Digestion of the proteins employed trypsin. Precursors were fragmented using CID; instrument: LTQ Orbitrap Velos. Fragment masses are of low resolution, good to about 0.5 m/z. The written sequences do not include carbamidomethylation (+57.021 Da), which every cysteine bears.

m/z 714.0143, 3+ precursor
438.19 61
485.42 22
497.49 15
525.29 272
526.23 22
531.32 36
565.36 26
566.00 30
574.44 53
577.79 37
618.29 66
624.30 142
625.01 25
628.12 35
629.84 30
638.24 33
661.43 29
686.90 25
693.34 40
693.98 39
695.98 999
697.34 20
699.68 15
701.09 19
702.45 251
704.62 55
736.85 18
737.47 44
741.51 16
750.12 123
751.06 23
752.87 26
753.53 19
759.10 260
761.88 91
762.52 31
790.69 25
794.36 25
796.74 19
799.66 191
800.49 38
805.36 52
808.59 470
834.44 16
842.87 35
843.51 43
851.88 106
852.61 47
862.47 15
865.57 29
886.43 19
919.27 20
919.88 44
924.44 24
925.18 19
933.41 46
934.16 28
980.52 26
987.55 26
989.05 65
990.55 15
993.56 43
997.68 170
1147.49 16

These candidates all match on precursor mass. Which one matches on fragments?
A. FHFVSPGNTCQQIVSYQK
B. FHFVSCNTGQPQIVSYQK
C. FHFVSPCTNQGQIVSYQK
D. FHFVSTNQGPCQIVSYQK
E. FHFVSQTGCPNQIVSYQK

A. Count of matched b and y ions: 23 for A, 21 for B, 17 for C, 16 for D and 16 for E.

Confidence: very strong
Annotated peaks: 438.19: y3, 525.29: y4, 526.23: y4 13C, 531.32: b4, 574.44: b10²⁺, 618.29: b5, 624.30: y5, 638.24: b11²⁺, 697.34: b6-H2O, 702.45: b12²⁺, 737.47: y6, 750.12: b13-H2O²⁺, 759.10: b13²⁺, 761.88: y13²⁺, 799.66: b14-H2O²⁺, 805.36: y14²⁺, 808.59: b14²⁺, 851.88: b15²⁺, 865.57: y7, 886.43: b8, 933.41: b16²⁺, 987.55: b9, 993.56: y8, 997.68: b17²⁺, 1147.49: b10